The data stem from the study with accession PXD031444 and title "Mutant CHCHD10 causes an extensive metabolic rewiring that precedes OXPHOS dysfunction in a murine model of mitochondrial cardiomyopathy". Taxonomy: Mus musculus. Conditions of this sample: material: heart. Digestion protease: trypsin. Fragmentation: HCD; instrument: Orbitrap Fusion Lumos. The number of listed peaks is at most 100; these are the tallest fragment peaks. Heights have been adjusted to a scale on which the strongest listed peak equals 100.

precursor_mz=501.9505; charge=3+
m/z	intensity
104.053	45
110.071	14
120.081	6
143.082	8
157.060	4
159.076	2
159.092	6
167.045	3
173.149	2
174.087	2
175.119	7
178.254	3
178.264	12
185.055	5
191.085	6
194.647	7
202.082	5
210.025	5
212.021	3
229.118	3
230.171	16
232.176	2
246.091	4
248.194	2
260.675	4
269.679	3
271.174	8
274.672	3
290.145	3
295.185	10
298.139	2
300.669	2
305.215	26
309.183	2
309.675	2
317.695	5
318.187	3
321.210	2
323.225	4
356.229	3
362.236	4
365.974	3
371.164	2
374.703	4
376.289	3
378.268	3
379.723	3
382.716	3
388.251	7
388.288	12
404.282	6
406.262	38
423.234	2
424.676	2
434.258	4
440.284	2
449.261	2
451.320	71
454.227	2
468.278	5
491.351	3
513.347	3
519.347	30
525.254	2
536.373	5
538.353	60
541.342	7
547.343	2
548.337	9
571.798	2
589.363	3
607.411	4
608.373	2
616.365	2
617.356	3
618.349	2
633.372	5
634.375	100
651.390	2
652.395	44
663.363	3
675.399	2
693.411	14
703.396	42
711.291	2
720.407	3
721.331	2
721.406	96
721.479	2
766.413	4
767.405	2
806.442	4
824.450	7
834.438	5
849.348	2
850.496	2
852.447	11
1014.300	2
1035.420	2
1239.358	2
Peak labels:
- 104.053: immonium M
- 174.087: int. NS-CO
- 202.082: int. NS
- 229.118: int. LD
- 246.091: int. MN
- 260.675: y2-H2O(2+)
- 269.679: y2(2+)
- 305.215: tag ion
- 317.695: y3-H2O(2+)
- 318.187: y3-NH3(2+)
- 378.268: a1
- 406.262: b1
- 451.320: y1
- 491.351: a2
- 519.347: b2
- 538.353: y2
- 616.365: b3-H2O
- 634.375: b3
- 652.395: y3
- 693.411: a4
- 703.396: b4-H2O
- 721.406: b4
- 766.413: y4-NH3
- 824.450: a5
- 834.438: b5-H2O
- 852.447: b5
Sequences that fit:
* (tmtpro)-TLDSMNSK(tmtpro) (99%)
Mods: a TMTpro tag on the N-terminus and a TMTpro tag on K8 | Calculated monoisotopic mass: 1502.8260 Da | Precursor mass error: +2.5 ppm | Intensity explained: 68% | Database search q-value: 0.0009